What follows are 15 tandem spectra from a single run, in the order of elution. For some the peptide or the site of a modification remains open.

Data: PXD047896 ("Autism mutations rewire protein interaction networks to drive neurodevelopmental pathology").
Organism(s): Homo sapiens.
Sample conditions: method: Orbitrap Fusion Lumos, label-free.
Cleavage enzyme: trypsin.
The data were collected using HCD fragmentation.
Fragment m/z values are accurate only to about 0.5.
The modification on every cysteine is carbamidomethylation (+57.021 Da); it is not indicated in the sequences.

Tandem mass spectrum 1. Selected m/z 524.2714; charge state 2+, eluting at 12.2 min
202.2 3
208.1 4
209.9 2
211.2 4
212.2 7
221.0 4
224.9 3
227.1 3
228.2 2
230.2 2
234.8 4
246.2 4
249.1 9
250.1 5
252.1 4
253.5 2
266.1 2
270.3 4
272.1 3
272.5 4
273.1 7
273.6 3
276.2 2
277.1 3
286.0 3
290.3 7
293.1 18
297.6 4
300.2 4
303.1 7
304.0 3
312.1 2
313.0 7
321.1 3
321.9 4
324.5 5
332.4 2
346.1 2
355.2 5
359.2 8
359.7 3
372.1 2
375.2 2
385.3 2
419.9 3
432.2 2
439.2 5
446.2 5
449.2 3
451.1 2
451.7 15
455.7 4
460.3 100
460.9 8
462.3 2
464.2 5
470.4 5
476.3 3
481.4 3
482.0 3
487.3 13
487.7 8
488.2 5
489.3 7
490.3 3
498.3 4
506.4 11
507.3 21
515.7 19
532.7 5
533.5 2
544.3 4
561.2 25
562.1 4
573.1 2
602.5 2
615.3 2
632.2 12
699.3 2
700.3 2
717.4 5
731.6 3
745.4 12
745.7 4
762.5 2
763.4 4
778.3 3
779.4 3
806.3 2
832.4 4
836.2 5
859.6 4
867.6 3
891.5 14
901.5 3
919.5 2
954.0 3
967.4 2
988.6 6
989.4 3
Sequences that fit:
1. RCEDALRK (99%)
PTMs: only the fixed ones
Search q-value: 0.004
What each peak is: b2-NH3 = 300.2, b3 = 446.2, y4 = 487.3, b4 = 561.2, b4+i = 562.1, b5 = 632.2, b6 = 745.4, y7 = 891.5, b7 = 901.5

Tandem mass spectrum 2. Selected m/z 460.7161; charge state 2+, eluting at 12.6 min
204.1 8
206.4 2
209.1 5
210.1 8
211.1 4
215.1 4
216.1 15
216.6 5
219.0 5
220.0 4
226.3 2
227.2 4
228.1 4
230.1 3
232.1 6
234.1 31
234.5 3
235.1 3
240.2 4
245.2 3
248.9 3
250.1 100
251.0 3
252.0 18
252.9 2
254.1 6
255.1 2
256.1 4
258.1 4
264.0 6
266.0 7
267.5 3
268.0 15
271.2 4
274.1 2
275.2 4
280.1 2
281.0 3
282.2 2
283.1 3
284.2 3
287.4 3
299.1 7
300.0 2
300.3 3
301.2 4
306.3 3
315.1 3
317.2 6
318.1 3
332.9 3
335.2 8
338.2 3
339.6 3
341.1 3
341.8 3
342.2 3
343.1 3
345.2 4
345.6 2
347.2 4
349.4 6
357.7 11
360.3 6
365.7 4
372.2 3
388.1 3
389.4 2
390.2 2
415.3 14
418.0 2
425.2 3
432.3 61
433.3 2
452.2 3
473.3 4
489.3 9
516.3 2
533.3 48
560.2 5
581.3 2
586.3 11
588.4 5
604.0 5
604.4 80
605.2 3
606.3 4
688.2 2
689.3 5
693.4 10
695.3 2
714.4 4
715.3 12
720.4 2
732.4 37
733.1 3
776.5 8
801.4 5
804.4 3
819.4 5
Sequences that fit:
1. TSQATPCR (99%)
PTMs: only the fixed ones
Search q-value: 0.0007
What each peak is: y2 = 335.2, y6-H2O^2 = 357.7, y3-NH3 = 415.3, y3 = 432.3, y3+i = 433.3, b5 = 489.3, y4-NH3 = 516.3, y4 = 533.3, b6 = 586.3, y5 = 604.4, y5+i = 605.2, y6-H2O = 714.4, y6-NH3 = 715.3, y6 = 732.4, y7 = 819.4

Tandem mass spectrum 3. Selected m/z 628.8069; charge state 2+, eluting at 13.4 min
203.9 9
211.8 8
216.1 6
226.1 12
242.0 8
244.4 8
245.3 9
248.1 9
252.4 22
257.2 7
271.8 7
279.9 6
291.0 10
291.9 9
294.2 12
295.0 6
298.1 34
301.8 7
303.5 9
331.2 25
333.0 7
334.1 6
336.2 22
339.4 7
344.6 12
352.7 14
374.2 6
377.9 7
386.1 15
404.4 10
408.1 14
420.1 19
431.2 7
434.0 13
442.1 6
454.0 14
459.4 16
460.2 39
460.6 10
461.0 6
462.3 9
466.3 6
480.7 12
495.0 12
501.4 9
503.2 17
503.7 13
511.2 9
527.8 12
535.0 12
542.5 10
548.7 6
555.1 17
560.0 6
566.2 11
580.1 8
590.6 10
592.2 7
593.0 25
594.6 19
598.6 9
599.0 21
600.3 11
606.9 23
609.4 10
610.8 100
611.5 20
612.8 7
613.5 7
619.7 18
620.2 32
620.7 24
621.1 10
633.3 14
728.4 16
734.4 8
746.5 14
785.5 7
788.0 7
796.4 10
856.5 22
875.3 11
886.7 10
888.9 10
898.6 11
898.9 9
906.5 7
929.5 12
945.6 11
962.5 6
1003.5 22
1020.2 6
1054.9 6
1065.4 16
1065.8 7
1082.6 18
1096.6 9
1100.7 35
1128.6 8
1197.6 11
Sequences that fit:
1. RPFQAQCGHR (98%)
PTMs: only the fixed ones
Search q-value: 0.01
What each peak is: y2-H2O = 294.2, a4 = 501.4, b5 = 600.3, precursor-H2O^2 = 620.2, y6 = 728.4, y7 = 856.5, b8 = 945.6, y8 = 1003.5, b9 = 1082.6, y9 = 1100.7

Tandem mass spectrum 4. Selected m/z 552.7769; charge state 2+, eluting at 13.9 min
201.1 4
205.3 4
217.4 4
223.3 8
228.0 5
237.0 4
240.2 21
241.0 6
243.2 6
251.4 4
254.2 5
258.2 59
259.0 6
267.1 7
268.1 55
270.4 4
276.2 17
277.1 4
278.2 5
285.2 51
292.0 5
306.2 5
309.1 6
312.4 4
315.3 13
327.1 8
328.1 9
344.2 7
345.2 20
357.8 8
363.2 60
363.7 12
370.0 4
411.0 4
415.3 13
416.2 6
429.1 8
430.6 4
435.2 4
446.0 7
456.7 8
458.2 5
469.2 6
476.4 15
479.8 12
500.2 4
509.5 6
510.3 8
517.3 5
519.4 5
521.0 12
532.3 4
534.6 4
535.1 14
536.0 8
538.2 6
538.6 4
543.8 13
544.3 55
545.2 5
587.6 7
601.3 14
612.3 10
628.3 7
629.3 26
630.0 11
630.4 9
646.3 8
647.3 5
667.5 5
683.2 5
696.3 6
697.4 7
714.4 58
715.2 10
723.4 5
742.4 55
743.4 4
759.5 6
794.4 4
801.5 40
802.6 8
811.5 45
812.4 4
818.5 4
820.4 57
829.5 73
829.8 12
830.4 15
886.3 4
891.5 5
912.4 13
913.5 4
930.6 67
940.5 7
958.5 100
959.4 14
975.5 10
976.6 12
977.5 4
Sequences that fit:
1. QRPSCLSEK (99%)
PTMs: only the fixed ones
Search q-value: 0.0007
What each peak is: y2-H2O = 258.2, b2-H2O = 267.1, b2-NH3 = 268.1, y2 = 276.2, b2 = 285.2, b5^2 = 315.3, y3-H2O = 345.2, y3 = 363.2, b7^2 = 415.3, b4 = 469.2, y4 = 476.4, b8^2 or y8-H2O^2 = 479.8, precursor-H2O^2 = 543.8, a5 = 601.3, b5-NH3 = 612.3, b5 = 629.3, y6 = 723.4, b6 = 742.4, b6+i = 743.4, y7 = 820.4, b7 = 829.5, b8-H2O = 940.5, b8 = 958.5, b8+i = 959.4, y8 = 976.6, y8+i = 977.5

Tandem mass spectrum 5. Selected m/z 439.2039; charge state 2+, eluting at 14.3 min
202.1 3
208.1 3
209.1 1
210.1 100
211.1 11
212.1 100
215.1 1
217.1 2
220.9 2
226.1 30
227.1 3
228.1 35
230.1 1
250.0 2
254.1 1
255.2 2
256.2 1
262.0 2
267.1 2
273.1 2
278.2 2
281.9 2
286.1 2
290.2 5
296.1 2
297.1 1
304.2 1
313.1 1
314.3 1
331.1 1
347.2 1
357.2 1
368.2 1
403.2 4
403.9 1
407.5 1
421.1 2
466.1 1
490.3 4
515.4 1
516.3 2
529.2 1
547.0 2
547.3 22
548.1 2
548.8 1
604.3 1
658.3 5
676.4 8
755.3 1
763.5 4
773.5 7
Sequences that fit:
1. NSEGSLDR (90%)
PTMs: none
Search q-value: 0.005
What each peak is: b2 = 202.1, y2-NH3 = 273.1, y2 = 290.2, y3 = 403.2, y4 = 490.3, y5 = 547.3, y6-H2O = 658.3, y6 = 676.4, y7 = 763.5

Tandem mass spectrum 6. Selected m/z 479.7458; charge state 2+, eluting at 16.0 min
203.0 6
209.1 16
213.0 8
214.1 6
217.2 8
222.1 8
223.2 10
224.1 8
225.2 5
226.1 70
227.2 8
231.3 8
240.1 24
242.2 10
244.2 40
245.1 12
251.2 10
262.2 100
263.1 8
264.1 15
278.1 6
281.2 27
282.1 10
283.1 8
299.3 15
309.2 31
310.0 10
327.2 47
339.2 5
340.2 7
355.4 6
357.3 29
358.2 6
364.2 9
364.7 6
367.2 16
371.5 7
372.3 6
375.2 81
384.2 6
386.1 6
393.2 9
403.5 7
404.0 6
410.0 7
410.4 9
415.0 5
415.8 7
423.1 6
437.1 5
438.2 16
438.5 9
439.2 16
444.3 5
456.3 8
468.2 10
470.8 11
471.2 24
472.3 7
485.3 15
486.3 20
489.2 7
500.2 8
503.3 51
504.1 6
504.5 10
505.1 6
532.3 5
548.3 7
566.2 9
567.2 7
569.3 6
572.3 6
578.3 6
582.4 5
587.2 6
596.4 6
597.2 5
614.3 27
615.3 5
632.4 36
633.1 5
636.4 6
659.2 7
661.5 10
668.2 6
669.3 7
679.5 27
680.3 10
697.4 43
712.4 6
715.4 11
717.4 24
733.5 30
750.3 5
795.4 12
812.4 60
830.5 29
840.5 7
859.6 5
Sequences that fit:
1. [-17.0265]-QNTEKLDK (99%)
PTMs: cyclisation to pyroglutamate on the N-terminus
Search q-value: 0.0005
What each peak is: b2-NH3 = 209.1, b2 = 226.1, y2 = 262.2, b3-H2O = 309.2, b3 = 327.2, y3-H2O = 357.3, y6^2 = 367.2, y3 = 375.2, b4-H2O = 438.2, b4-NH3 = 439.2, b4 = 456.3, precursor-H2O^2 = 470.8, y4-H2O = 485.3, y4-NH3 = 486.3, y4 = 503.3, y4+i = 504.1, y5 = 632.4, a6 = 669.3, b6-H2O = 679.5, b6 = 697.4, y6-H2O = 715.4, y6 = 733.5, b7-NH3 = 795.4, b7 = 812.4, y7-NH3 = 830.5

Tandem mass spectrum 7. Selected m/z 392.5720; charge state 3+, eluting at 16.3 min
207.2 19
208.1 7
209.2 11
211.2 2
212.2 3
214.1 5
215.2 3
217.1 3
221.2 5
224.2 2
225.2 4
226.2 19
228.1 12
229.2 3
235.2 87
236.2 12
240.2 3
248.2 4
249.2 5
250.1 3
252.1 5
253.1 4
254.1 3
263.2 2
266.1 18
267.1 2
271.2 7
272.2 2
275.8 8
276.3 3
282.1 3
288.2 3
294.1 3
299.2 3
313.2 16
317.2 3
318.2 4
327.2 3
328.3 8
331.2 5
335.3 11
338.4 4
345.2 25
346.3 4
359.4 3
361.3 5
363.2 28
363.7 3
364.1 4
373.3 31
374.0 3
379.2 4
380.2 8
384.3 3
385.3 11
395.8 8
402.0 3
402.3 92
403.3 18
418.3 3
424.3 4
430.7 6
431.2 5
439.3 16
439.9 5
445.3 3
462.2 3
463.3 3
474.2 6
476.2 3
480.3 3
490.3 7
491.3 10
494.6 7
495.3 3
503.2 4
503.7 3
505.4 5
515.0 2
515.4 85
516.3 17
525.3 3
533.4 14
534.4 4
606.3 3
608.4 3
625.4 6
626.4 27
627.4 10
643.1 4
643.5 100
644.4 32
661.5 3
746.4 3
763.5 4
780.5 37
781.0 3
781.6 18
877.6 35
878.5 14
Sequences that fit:
1. AVKPHQIGGIR (99%)
PTMs: none
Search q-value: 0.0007
What each peak is: y2 = 288.2, b3 = 299.2, y3-NH3 = 328.3, y3 = 345.2, y4-NH3 = 385.3, y4 = 402.3, y4+i = 403.3, y8^2 = 439.3, y5 = 515.4, y5+i = 516.3, b5 = 533.4, b5+i = 534.4, y6-NH3 = 626.4, y6-NH3+i = 627.4, y6 = 643.5, y6+i = 644.4, b6 = 661.5, y7 = 780.5, y8 = 877.6, y8+i = 878.5

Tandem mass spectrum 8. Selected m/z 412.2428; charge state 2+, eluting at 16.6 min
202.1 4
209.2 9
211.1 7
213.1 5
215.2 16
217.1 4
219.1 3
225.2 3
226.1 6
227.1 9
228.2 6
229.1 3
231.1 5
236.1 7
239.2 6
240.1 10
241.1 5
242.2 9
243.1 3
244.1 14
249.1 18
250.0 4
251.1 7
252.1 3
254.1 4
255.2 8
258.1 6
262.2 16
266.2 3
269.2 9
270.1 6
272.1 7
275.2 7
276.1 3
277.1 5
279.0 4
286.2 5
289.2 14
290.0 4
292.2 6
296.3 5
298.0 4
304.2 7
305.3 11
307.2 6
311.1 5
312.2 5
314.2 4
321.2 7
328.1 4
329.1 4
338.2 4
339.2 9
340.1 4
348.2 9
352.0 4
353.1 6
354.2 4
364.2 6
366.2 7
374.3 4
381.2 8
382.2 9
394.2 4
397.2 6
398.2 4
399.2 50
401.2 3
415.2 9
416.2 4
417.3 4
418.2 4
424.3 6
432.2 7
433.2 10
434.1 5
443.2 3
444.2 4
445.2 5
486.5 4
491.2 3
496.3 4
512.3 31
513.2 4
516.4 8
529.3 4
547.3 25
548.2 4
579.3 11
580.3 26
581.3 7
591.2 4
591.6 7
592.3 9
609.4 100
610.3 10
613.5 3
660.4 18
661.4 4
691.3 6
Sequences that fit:
1. TLPLHSR (80%)
What each peak is: b2 = 215.2, y2 = 262.2, y5^2 = 305.3, b3 = 312.2, y3-H2O = 381.2, y3-NH3 = 382.2, y3 = 399.2, y4 = 512.3, y4+i = 513.2, y5-NH3 = 592.3, y5 = 609.4, y5+i = 610.3

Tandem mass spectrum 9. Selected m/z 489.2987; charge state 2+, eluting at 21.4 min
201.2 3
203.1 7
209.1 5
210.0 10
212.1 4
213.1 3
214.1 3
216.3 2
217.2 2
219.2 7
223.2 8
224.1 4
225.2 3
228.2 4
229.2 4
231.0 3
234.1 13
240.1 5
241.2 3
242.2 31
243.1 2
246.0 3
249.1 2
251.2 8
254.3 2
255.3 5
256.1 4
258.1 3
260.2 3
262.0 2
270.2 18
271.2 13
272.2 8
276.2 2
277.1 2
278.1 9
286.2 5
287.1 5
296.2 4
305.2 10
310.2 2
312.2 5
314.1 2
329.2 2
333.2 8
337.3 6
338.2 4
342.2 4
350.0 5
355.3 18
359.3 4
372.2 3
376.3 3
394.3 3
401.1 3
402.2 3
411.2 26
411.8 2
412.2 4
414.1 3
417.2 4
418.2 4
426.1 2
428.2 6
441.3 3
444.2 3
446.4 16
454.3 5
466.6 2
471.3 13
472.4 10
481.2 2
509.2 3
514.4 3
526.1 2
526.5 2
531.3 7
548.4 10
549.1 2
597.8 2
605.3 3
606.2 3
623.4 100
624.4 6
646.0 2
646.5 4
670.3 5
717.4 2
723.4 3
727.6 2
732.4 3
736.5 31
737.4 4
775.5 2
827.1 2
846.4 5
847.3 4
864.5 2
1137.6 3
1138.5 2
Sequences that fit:
1. LKIPDHVR (99%)
PTMs: none
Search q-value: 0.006
What each peak is: b2 = 242.2, b3-H2O = 337.3, b3 = 355.3, y3-NH3 = 394.3, y3 = 411.2, y5 = 623.4, y5+i = 624.4, y6 = 736.5, y6+i = 737.4, y7 = 864.5

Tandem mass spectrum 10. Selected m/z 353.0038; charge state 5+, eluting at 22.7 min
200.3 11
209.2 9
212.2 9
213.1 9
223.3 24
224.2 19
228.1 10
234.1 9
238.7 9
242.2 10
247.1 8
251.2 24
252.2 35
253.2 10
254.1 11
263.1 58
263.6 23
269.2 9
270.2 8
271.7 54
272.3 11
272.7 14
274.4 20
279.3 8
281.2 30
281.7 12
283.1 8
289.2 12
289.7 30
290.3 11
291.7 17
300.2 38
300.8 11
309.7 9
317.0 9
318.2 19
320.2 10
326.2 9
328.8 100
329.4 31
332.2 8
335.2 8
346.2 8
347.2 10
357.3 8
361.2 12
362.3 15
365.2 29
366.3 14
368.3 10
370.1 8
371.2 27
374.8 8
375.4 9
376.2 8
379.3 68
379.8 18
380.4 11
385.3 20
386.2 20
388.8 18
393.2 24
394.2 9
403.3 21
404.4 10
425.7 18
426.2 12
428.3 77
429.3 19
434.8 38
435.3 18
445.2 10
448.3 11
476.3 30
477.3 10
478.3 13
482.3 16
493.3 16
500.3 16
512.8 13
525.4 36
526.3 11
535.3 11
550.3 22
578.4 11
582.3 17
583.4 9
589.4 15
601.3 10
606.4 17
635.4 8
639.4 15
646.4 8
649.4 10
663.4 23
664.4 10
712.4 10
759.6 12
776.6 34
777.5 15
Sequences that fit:
1. KLHNILGVETGGPGGRR (98%)
PTMs: none
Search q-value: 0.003
What each peak is: b2 = 242.2, y5^2 = 271.7, y6^2 = 300.2, y7^2 = 328.8, y10^3 = 329.4, b3 or y8^2 = 379.3, y4 = 445.2, b4 or y10^2 = 493.3, y12^2 or a5 = 578.4, b5 = 606.4, b7 = 776.6, b7+i = 777.5

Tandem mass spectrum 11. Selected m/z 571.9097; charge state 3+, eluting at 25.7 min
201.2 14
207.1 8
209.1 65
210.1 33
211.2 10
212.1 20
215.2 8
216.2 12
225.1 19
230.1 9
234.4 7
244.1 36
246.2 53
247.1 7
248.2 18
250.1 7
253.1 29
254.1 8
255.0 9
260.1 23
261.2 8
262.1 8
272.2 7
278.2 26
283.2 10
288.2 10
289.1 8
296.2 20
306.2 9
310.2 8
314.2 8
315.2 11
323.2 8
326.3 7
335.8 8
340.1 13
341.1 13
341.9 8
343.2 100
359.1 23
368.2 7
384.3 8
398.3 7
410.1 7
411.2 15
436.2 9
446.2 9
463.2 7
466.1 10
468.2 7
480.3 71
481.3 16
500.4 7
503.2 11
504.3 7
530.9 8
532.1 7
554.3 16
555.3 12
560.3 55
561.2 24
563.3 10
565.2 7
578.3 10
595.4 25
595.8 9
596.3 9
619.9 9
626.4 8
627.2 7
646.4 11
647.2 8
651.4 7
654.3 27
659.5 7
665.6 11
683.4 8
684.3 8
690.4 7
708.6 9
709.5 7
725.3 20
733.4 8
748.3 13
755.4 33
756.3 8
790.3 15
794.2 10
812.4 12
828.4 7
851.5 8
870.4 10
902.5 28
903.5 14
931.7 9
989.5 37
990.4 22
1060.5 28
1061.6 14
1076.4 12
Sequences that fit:
1. ASHDGWASFCDHPAR (99%)
PTMs: only the fixed ones
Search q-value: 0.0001
What each peak is: y2 = 246.2, b3-H2O = 278.2, b3 = 296.2, y3-NH3 = 326.3, y3 = 343.2, b4 = 411.2, y4-NH3 = 463.2, b5 = 468.2, y4 or b9^2 = 480.3, y9^2 = 530.9, b10^2 = 560.3, y5-NH3 = 578.3, y5 = 595.4, a6 = 626.4, b6 = 654.3, b7 = 725.3, y6 = 755.4, y6+i = 756.3, b8 = 812.4, y7 = 902.5, y7+i = 903.5, y8 = 989.5, y8+i = 990.4, y9 = 1060.5, y9+i = 1061.6

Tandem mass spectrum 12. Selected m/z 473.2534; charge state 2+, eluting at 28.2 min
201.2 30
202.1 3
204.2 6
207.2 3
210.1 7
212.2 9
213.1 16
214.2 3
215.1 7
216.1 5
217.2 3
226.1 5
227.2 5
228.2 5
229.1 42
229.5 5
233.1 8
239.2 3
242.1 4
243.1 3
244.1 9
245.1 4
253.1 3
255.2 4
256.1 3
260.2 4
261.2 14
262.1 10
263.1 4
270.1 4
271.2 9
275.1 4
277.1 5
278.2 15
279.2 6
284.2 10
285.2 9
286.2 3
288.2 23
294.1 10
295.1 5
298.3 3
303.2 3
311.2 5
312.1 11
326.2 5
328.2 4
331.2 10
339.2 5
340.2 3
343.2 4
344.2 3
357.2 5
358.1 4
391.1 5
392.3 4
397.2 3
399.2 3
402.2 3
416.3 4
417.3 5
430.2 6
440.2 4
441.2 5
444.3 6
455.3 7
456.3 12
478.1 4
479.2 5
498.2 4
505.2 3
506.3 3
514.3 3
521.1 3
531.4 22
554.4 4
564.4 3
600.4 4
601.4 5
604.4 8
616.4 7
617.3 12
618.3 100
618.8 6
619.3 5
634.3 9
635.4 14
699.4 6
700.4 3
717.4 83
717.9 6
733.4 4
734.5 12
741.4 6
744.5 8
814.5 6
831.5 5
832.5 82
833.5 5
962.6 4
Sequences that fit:
1. LDVSNELR (99%)
PTMs: none
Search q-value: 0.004
What each peak is: a2 = 201.2, b2 = 229.1, y2-NH3 = 271.2, y2 = 288.2, b3 = 328.2, y3-H2O = 399.2, y3 = 417.3, y4-NH3 = 514.3, y4 = 531.4, y5-NH3 = 601.4, y5 = 618.3, y6-H2O = 699.4, y6 = 717.4, y7 = 832.5, y7+i = 833.5

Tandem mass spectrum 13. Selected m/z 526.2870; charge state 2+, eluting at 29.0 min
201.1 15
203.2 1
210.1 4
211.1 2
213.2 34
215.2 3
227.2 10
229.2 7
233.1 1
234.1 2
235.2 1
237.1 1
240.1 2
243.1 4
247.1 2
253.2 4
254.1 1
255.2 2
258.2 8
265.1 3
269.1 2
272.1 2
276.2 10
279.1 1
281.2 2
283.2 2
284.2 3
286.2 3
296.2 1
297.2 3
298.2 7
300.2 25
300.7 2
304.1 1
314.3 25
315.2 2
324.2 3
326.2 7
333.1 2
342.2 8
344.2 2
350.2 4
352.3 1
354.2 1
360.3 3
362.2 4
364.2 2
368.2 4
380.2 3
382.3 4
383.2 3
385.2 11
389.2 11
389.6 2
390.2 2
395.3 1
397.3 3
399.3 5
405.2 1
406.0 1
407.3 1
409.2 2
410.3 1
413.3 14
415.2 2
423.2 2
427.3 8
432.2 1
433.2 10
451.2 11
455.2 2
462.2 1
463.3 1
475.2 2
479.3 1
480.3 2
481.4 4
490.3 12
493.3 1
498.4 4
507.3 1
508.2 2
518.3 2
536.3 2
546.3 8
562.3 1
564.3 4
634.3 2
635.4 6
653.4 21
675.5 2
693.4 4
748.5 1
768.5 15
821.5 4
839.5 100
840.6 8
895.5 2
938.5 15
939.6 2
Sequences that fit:
1. LVADYTLEK (99%)
PTMs: none
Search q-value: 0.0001
What each peak is: b2 = 213.2, y2-H2O = 258.2, y2 = 276.2, b3 = 284.2, y3 = 389.2, b4 = 399.3, y4 = 490.3, y5 = 653.4, y6 = 768.5, y7-H2O = 821.5, y7 = 839.5, y7+i = 840.6, y8 = 938.5, y8+i = 939.6

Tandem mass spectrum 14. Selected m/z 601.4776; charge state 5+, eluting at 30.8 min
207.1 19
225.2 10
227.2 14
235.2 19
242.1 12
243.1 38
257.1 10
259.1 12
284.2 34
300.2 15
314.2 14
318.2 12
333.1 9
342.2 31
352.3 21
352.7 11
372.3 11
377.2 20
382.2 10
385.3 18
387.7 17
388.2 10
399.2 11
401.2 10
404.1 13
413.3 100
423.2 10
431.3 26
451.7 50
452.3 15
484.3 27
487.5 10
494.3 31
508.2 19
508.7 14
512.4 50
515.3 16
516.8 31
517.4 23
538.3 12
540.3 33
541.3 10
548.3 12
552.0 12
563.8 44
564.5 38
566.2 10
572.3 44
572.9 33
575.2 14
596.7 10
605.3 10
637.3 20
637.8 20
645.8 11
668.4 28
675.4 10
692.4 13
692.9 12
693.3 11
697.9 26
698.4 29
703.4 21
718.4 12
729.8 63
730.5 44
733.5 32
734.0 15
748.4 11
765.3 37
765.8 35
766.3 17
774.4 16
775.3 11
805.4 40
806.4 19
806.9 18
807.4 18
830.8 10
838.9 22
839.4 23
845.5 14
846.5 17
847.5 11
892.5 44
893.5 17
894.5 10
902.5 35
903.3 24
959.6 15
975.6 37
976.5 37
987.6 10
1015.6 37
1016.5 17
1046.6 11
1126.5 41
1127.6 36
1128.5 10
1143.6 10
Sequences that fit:
1. LAPSFSFHAAGLQM[+15.9949]AGQM[+15.9949]PHSHQYSDR (95%)
PTMs: oxidation on M14 and oxidation on M18
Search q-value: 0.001
What each peak is: y3 = 377.2, b10^2 or y8^2 = 515.3, y4 = 540.3, y4+i = 541.3, y9^2 = 563.8, y5 = 668.4, y13^2 = 765.3, y6 = 805.4, y6+i = 806.4, y14^2 = 838.9, y7 = 892.5, y7+i = 893.5, y16^2 = 959.6, y9 = 1126.5

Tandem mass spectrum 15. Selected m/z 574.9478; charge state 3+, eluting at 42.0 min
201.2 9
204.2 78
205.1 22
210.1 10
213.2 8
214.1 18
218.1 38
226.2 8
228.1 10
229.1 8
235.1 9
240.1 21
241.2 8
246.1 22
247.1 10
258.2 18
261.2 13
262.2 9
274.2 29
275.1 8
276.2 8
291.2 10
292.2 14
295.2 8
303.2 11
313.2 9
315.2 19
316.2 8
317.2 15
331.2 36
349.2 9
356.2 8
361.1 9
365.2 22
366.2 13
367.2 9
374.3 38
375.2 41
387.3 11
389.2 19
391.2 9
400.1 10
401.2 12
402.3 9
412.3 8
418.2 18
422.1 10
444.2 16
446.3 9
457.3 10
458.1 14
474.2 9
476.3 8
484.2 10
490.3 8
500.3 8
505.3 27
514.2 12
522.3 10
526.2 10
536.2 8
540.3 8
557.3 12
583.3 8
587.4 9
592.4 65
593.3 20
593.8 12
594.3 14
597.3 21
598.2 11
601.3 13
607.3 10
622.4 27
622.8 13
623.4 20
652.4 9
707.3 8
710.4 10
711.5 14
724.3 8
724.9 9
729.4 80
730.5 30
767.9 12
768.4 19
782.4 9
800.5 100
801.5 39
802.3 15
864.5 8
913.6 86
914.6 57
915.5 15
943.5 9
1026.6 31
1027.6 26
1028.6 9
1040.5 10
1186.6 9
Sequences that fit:
1. TSSGFGCILAHSMGLGK (99%)
PTMs: only the fixed ones
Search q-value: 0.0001
What each peak is: y2 = 204.2, b3-H2O = 258.2, b4-H2O = 315.2, y3 = 317.2, y4-H2O = 356.2, y4 = 374.3, y9^2 = 457.3, y5 = 505.3, y6 = 592.4, y6+i = 593.3, y11^2 = 593.8, y12^2 = 622.4, y14^2 = 724.3, y7 = 729.4, y7+i = 730.5, y15^2 = 767.9, y8 = 800.5, y8+i = 801.5, y9 = 913.6, y9+i = 914.6, y10 = 1026.6, y11 = 1186.6